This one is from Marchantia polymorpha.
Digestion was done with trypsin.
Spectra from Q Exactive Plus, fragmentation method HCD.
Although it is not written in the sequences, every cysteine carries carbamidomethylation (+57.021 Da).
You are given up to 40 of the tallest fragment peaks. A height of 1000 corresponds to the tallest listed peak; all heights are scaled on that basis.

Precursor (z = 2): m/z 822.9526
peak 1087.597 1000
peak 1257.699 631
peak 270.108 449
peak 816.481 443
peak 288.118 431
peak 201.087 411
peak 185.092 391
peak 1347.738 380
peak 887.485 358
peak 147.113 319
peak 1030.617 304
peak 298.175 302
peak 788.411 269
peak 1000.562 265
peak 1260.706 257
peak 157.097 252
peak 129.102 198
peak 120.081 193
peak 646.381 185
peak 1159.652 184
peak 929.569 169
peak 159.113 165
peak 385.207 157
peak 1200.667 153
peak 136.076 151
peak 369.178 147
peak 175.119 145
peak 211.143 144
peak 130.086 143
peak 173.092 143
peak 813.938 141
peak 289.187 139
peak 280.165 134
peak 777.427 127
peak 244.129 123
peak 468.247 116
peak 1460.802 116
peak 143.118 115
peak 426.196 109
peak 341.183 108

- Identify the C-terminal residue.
  Lysine, symbol K.

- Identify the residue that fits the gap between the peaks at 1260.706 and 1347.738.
  Gap: 87.032 | Match: serine (S) | Residue mass: 87.032

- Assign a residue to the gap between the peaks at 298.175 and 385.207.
  A residue mass of 87.032, that of serine (S), matches the observed gap of 87.032.

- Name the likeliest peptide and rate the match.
  SPLSTETLGISADLLK
Estimated confidence: 99%

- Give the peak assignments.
  147.11 y1; 646.38 y6; 816.48 y8; 929.57 y9; 1030.62 y10; 1159.65 y11; 1260.71 y12; 1347.74 y13; 1460.80 y14; 185.09 b2; 298.18 b3; 385.21 b4; 129.10 y1-H2O; 130.09 y1-NH3; 280.17 b3-H2O; 468.25 b5-H2O; 157.10 a2; 813.94 p-H2O^2+; 211.14 int(PL)

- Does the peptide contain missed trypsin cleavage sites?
  Zero missed sites.

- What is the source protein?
  Uncharacterized protein (AXG93_1504s1150, A0A176VQR1), residues 697 to 712; it is shared, with other genes numbering 1.